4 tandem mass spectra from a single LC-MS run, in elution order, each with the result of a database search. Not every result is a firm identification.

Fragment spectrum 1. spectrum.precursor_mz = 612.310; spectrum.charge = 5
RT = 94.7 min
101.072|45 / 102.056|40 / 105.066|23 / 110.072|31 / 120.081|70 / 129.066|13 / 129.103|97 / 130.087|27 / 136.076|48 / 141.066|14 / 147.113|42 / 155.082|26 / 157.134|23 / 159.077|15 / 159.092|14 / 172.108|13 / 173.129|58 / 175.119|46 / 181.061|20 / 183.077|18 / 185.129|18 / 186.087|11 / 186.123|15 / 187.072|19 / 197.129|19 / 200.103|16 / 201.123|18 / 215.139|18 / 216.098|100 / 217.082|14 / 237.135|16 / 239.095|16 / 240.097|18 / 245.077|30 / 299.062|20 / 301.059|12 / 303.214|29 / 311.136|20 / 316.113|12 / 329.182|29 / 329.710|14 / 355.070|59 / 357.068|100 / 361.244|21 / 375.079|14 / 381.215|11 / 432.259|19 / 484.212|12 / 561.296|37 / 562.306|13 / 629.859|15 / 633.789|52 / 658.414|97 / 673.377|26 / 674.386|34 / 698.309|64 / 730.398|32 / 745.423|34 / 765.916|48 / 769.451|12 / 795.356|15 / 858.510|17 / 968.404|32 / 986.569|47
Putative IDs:
- QAQQERDELADEIANSSGKGALALEEKR isolated at M+1: fair, 75%
- QAQQ[Deamidated]ERDELADEIANSSGKGALALEEKR: speculative, 5%
- QAQ[Deamidated]QERDELADEIANSSGKGALALEEKR: speculative, 5%
Peak labels for the first candidate:
101.072|45 <a1> / 102.056|40 <Imm-E> / 105.066|23 <?> / 110.072|31 <?> / 120.081|70 <?> / 129.066|13 <?> / 129.103|97 <?> / 130.087|27 <?> / 136.076|48 <?> / 141.066|14 <?> / 147.113|42 <?> / 155.082|26 <?> / 157.134|23 <?> / 159.077|15 <?> / 159.092|14 <?> / 172.108|13 <a2> / 173.129|58 <?> / 175.119|46 <y1> / 181.061|20 <?> / 183.077|18 <b2-NH3> / 185.129|18 <?> / 186.087|11 <?> / 186.123|15 <?> / 187.072|19 <?> / 197.129|19 <?> / 200.103|16 <b2> / 201.123|18 <?> / 215.139|18 <?> / 216.098|100 <?> / 217.082|14 <?> / 237.135|16 <?> / 239.095|16 <?> / 240.097|18 <?> / 245.077|30 <?> / 299.062|20 <?> / 301.059|12 <?> / 303.214|29 <y2> / 311.136|20 <b3-NH3> / 316.113|12 <internal-ADE> / 329.182|29 <y5-NH3^2> / 329.710|14 <?> / 355.070|59 <?> / 357.068|100 <?> / 361.244|21 <?> / 375.079|14 <?> / 381.215|11 <?> / 432.259|19 <y3> / 484.212|12 <b8-H2O^2> / 561.296|37 <y4> / 562.306|13 <?> / 629.859|15 <y12^2> / 633.789|52 <b11-H2O^2> / 658.414|97 <?> / 673.377|26 <y13^2> / 674.386|34 <y5> / 698.309|64 <b12-H2O^2> / 730.398|32 <y14^2> / 745.423|34 <y6> / 765.916|48 <y15^2> / 769.451|12 <?> / 795.356|15 <?> / 858.510|17 <y7> / 968.404|32 <b8-NH3> / 986.569|47 <y9>

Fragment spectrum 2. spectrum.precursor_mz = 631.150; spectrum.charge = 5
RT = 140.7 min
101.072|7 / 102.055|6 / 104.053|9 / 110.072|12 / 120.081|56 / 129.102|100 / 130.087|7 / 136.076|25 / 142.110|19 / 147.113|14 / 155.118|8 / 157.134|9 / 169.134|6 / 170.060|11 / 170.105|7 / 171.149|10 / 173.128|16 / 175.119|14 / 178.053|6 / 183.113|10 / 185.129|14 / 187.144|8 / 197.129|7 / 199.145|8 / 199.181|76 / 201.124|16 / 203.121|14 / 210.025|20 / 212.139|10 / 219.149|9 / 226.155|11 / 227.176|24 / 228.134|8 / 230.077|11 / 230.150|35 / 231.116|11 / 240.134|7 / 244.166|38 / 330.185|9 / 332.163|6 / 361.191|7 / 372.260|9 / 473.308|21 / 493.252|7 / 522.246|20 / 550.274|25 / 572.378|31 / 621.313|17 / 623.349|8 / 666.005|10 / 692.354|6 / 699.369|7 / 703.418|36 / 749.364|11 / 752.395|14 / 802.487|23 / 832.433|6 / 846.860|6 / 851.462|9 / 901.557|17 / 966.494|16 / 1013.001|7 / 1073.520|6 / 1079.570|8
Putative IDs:
- ILNDDTALKEYKIDEKNFVVVMVTKPK isolated at M+1: good, 90%
Peak labels:
101.072|7 <?> / 102.055|6 <Imm-E> / 104.053|9 <Imm-M> / 110.072|12 <?> / 120.081|56 <Imm-F> / 129.102|100 <y1-H2O> / 130.087|7 <y1-NH3> / 136.076|25 <Imm-Y> / 142.110|19 <?> / 147.113|14 <y1> / 155.118|8 <?> / 157.134|9 <?> / 169.134|6 <?> / 170.060|11 <?> / 170.105|7 <?> / 171.149|10 <?> / 173.128|16 <?> / 175.119|14 <?> / 178.053|6 <?> / 183.113|10 <?> / 185.129|14 <?> / 187.144|8 <?> / 197.129|7 <?> / 199.145|8 <?> / 199.181|76 <a2> / 201.124|16 <?> / 203.121|14 <?> / 210.025|20 <?> / 212.139|10 <?> / 219.149|9 <?> / 226.155|11 <y2-H2O> / 227.176|24 <b2> / 228.134|8 <?> / 230.077|11 <?> / 230.150|35 <?> / 231.116|11 <?> / 240.134|7 <?> / 244.166|38 <y2> / 330.185|9 <internal-VVM> / 332.163|6 <internal-MVT> / 361.191|7 <?> / 372.260|9 <y3> / 473.308|21 <y4> / 493.252|7 <?> / 522.246|20 <?> / 550.274|25 <?> / 572.378|31 <y5> / 621.313|17 <?> / 623.349|8 <?> / 666.005|10 <?> / 692.354|6 <?> / 699.369|7 <?> / 703.418|36 <y6> / 749.364|11 <?> / 752.395|14 <?> / 802.487|23 <y7> / 832.433|6 <?> / 846.860|6 <?> / 851.462|9 <?> / 901.557|17 <y8> / 966.494|16 <?> / 1013.001|7 <?> / 1073.520|6 <?> / 1079.570|8 <?>

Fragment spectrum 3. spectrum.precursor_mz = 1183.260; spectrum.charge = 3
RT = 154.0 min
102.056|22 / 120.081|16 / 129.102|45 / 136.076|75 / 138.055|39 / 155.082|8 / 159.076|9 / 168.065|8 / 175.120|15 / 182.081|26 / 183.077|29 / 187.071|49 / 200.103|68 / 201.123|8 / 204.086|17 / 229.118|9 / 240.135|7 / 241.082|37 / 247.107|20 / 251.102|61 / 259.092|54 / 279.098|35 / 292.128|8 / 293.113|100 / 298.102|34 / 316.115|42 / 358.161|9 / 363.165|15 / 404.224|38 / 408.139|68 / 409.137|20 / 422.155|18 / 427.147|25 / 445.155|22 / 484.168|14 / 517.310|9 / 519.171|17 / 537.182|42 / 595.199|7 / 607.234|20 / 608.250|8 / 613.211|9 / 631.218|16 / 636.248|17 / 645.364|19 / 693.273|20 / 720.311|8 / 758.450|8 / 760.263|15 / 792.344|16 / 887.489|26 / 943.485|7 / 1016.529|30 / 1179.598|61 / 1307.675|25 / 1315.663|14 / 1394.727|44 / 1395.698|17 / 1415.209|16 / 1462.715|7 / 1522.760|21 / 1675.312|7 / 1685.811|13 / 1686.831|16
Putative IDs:
- AQYEDIAQKSKAEAESLYQSKYEELQITAGR: firm, 99%
Peak labels:
102.056|22 <Imm-E> / 120.081|16 <?> / 129.102|45 <?> / 136.076|75 <Imm-Y> / 138.055|39 <?> / 155.082|8 <?> / 159.076|9 <?> / 168.065|8 <?> / 175.120|15 <y1> / 182.081|26 <?> / 183.077|29 <b2-NH3> / 187.071|49 <?> / 200.103|68 <b2> / 201.123|8 <?> / 204.086|17 <?> / 229.118|9 <?> / 240.135|7 <?> / 241.082|37 <?> / 247.107|20 <?> / 251.102|61 <?> / 259.092|54 <?> / 279.098|35 <?> / 292.128|8 <?> / 293.113|100 <?> / 298.102|34 <?> / 316.115|42 <?> / 358.161|9 <internal-EDI> / 363.165|15 <b3> / 404.224|38 <y4> / 408.139|68 <internal-YED> / 409.137|20 <?> / 422.155|18 <internal-YEE> / 427.147|25 <?> / 445.155|22 <?> / 484.168|14 <?> / 517.310|9 <y5> / 519.171|17 <?> / 537.182|42 <?> / 595.199|7 <?> / 607.234|20 <b5> / 608.250|8 <?> / 613.211|9 <?> / 631.218|16 <?> / 636.248|17 <?> / 645.364|19 <y6> / 693.273|20 <?> / 720.311|8 <b6> / 758.450|8 <y7> / 760.263|15 <?> / 792.344|16 <?> / 887.489|26 <y8> / 943.485|7 <y16^2> / 1016.529|30 <y9> / 1179.598|61 <y10> / 1307.675|25 <?> / 1315.663|14 <b12-H2O> / 1394.727|44 <y12> / 1395.698|17 <?> / 1415.209|16 <?> / 1462.715|7 <b13> / 1522.760|21 <?> / 1675.312|7 <?> / 1685.811|13 <?> / 1686.831|16 <?>

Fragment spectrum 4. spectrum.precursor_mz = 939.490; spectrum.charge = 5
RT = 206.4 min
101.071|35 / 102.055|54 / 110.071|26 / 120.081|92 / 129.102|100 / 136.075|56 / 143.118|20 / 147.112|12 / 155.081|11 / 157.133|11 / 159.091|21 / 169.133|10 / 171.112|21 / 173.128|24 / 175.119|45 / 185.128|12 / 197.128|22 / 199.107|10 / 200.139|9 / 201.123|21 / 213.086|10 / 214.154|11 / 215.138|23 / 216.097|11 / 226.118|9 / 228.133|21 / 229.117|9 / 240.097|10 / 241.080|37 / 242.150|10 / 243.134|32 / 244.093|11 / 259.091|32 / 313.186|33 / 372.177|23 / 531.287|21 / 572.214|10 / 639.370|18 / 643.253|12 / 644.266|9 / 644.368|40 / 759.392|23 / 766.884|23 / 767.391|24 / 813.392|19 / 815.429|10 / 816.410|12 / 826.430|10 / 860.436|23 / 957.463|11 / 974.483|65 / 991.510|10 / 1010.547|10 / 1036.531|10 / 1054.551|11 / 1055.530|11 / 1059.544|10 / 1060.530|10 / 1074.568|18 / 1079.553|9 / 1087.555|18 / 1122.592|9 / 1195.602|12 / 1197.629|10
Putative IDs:
- IAQLEEELEEEQGNTELINDRLKKANLQIDQINTDLNLER isolated at M+1: good, 85%
Peak labels:
101.071|35 <Imm-Q> / 102.055|54 <Imm-E> / 110.071|26 <?> / 120.081|92 <?> / 129.102|100 <?> / 136.075|56 <?> / 143.118|20 <?> / 147.112|12 <?> / 155.081|11 <?> / 157.133|11 <a2> / 159.091|21 <?> / 169.133|10 <?> / 171.112|21 <?> / 173.128|24 <?> / 175.119|45 <y1> / 185.128|12 <b2> / 197.128|22 <?> / 199.107|10 <?> / 200.139|9 <?> / 201.123|21 <?> / 213.086|10 <?> / 214.154|11 <?> / 215.138|23 <?> / 216.097|11 <?> / 226.118|9 <?> / 228.133|21 <?> / 229.117|9 <?> / 240.097|10 <?> / 241.080|37 <?> / 242.150|10 <?> / 243.134|32 <?> / 244.093|11 <?> / 259.091|32 <?> / 313.186|33 <b3> / 372.177|23 <internal-LEE> / 531.287|21 <y4> / 572.214|10 <?> / 639.370|18 <?> / 643.253|12 <?> / 644.266|9 <?> / 644.368|40 <y5> / 759.392|23 <y6> / 766.884|23 <?> / 767.391|24 <?> / 813.392|19 <b7> / 815.429|10 <?> / 816.410|12 <?> / 826.430|10 <?> / 860.436|23 <y7> / 957.463|11 <y8-NH3> / 974.483|65 <y8> / 991.510|10 <?> / 1010.547|10 <?> / 1036.531|10 <?> / 1054.551|11 <y18-H2O^2> / 1055.530|11 <b9> / 1059.544|10 <?> / 1060.530|10 <?> / 1074.568|18 <?> / 1079.553|9 <?> / 1087.555|18 <y9> / 1122.592|9 <?> / 1195.602|12 <?> / 1197.629|10 <y10-H2O>

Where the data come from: The sample analysed here came from Homo sapiens. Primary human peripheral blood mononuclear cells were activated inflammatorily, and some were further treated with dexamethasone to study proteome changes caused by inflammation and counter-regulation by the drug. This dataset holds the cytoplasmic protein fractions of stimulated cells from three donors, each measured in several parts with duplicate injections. The proteins were cleaved with trypsin. Frag. method: HCD.